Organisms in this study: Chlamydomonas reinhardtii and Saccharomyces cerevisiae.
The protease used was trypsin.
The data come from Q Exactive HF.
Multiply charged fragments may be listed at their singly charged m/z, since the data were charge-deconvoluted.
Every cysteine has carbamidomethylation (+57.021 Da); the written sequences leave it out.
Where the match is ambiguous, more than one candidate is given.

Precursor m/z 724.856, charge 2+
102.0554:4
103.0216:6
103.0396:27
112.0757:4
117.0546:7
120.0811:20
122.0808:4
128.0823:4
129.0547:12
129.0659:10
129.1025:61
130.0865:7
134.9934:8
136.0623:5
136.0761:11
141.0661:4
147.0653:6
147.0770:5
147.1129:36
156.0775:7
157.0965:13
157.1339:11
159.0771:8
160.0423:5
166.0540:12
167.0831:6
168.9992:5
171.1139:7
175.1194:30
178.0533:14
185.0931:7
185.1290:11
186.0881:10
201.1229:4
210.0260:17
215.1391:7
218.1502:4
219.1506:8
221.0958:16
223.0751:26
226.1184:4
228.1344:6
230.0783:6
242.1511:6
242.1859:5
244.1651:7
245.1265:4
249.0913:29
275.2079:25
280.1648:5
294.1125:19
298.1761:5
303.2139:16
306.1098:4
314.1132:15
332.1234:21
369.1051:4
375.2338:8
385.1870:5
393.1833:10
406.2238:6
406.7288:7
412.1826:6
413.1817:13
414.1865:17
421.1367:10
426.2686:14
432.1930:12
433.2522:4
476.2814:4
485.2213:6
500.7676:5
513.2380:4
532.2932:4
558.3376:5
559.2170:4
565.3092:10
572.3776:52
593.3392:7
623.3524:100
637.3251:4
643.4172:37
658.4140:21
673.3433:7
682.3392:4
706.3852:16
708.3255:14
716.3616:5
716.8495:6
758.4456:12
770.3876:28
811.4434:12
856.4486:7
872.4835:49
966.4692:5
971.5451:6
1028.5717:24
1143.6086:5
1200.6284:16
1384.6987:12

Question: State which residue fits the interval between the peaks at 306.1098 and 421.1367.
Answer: A gap of 115.0269 fits aspartate (D), residue mass 115.0269.

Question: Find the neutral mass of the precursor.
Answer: 1447.697 Da, found by subtracting 1.00728 from the m/z and multiplying the difference by 2.

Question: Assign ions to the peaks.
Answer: {"y1 +K": 147.11, "y2 +K": 275.21, "y5 +PSL": 572.38, "y6 +A": 643.42, "y7 +D": 758.45, "y8 +N": 872.48, "y9 +V": 971.55, "y10 +G": 1028.57, "y11 +D": 1143.61, "y12 +G": 1200.63, "b2 +M(ox)T": 249.09, "b3 +G": 306.11, "b4 +D": 421.14, "y1-H2O": 129.10, "y1-NH3": 130.09, "b2-CH4SO": 185.09, "b6-H2O": 559.22, "a2": 221.10, "internal GDG": 230.08, "internal PSL-H2O": 280.16, "internal PSL": 298.18, "internal PSLK": 426.27}

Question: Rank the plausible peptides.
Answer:
1) M(ox)TGDGVNDAPSLKK (confidence 0.99)